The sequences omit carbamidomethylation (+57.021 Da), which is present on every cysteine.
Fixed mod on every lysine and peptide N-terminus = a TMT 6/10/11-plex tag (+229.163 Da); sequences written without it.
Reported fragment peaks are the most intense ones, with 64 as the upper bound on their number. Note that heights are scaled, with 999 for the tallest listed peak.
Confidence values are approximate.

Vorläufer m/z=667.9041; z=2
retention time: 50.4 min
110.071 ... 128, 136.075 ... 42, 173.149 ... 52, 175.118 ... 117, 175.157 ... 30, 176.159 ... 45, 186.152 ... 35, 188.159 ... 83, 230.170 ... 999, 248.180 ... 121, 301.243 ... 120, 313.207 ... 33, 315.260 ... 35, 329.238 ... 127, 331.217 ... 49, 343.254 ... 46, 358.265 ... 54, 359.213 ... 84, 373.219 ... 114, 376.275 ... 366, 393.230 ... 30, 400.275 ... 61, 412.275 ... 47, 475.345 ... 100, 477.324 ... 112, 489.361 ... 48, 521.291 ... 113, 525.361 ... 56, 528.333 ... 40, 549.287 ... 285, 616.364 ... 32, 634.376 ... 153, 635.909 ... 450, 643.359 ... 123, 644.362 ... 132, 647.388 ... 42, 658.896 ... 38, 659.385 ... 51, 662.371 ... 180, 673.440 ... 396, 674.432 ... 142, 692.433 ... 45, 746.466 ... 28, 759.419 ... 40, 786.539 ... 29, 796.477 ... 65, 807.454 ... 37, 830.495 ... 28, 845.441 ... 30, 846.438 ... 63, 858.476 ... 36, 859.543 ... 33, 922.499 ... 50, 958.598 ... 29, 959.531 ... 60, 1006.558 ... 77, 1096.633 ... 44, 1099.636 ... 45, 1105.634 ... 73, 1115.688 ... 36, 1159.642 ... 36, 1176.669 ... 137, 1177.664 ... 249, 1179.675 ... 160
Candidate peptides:
1. EW[Trp->Kynurenin]IPVTK (90%)
Modifications: oxidation to kynurenine on W2
Formula: C57[13C]8H105N11[15N]2O16
Monoisotopic mass: 1333.8011 Da
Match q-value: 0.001
Identified fragments: tag ion = 230.170, y(4) = 673.440, y(1) = 376.275, b(2) = 549.287, b(3) = 662.371, a(3) = 634.376, b(3)-18 = 644.362, a(2) = 521.291, y(2) = 477.324, b(1) = 359.213, b(6) = 959.531, y(1)-18 = 358.265, prec-17^2 = 659.385, a(1) = 331.217, b(4) = 759.419, prec-18^2 = 658.896, b(5) = 858.476, y(6)-18 = 958.598, y(5) = 786.539, a(5) = 830.495

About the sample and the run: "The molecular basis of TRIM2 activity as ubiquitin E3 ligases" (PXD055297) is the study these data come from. Organisms in this study: Homo sapiens and Mus musculus. The sample: method: TMT isobaric labelling, high pH reversed-phase fractionation, nanoLC-MS/MS DDA; fraction: fraction 3. The digesting enzyme was trypsin. Fragmentation = HCD.